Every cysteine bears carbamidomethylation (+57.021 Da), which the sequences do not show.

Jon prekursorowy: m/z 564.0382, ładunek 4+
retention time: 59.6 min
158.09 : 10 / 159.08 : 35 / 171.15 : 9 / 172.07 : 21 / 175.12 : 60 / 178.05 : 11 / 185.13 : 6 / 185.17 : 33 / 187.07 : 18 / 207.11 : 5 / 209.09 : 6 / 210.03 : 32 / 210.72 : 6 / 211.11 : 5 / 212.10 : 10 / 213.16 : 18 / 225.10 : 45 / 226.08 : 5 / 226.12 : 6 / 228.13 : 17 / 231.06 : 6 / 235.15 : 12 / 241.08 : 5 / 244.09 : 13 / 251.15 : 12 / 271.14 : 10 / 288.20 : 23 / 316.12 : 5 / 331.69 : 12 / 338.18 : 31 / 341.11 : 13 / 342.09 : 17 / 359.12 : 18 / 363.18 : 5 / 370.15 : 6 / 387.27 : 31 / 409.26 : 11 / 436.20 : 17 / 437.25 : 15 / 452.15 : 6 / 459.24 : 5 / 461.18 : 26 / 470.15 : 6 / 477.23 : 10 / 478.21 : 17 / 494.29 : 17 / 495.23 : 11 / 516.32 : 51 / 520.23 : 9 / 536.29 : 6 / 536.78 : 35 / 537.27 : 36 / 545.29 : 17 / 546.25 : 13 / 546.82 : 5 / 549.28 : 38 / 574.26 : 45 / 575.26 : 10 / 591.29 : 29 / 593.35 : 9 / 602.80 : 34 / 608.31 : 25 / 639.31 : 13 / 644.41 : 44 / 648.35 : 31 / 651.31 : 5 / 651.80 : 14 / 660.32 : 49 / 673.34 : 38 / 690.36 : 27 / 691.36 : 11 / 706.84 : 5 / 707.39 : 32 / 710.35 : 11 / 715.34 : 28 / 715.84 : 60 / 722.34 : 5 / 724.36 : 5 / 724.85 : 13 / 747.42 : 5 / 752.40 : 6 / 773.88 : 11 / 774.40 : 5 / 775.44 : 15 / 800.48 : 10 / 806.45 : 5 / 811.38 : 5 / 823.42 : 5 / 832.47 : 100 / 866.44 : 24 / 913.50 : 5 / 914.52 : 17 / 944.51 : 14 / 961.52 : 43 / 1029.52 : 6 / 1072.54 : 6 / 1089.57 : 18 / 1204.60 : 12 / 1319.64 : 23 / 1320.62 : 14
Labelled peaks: 175.12 = y1 +R, 288.20 = y2 +L, 387.27 = y3 +V, 516.32 = y4 +E, 644.41 = y5 +K, 775.44 = y6 +M, 832.47 = y7 +G, 961.52 = y8 +E, 1089.57 = y9 +Q, 545.29 = y9++, 1204.60 = y10 +D, 602.80 = y10++, 1319.64 = y11 +N[Deamidated], 660.32 = y11++, 724.36 = y12++ +Q, 773.88 = y13++ +V, 823.42 = y14++ +V, 549.28 = y14+++, 172.07 = b2 +NG, 271.14 = b3 +V, 495.23 = b5 +SH, 608.31 = b6 +L, 707.39 = b7 +V, 806.45 = b8 +V, 158.09 = y1-NH3, 1072.54 = y9-NH3, 536.29 = y9-H2O++, 536.78 = y9-NH3++, 651.31 = y11-H2O++, 651.80 = y11-NH3++, 715.34 = y12-H2O++, 715.84 = y12-NH3++, 477.23 = b5-H2O, 478.21 = b5-NH3, 591.29 = b6-NH3, 690.36 = b7-NH3, 459.24 = b9-NH3++, 159.08 = EG-CO internal, 185.17 = LV-CO internal, 187.07 = EG internal, 213.16 = LV internal, 225.10 = SH internal, 228.13 = VQ internal, 231.06 = N[Deamidated]D internal, 244.09 = QN[Deamidated] internal, 251.15 = HL internal, 338.18 = SHL internal, 359.12 = QN[Deamidated]D internal, 437.25 = VSHL internal
Putative IDs:
  NGVSHLVVQN[Deamidated]DQEGMKEVLR (99%)
PTMs: deamidation on N10
Error: +0.8 ppm
Matched intensity: 66%
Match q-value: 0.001

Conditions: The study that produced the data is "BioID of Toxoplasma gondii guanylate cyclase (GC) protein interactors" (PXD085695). The sample derives from Toxoplasma gondii RH. Tachyzoites grown in HFF with 160 µM biotin for 18 h, lysed in RIPA; streptavidin magnetic bead capture, stringent washes, on-bead trypsin digestion; nanoLC-MS/MS on CSH C18 (2 h gradient), Q Exactive HF. Sample details: strain: RH; material: tachyzoites (purified from human foreskin fibroblasts); treatment: biotin 160 µM; time: 18 h; medium: D10 medium on human foreskin fibroblasts; extract: streptavidin pull-down of biotinylated proteins, on-bead trypsin digest. Digestion protease: trypsin.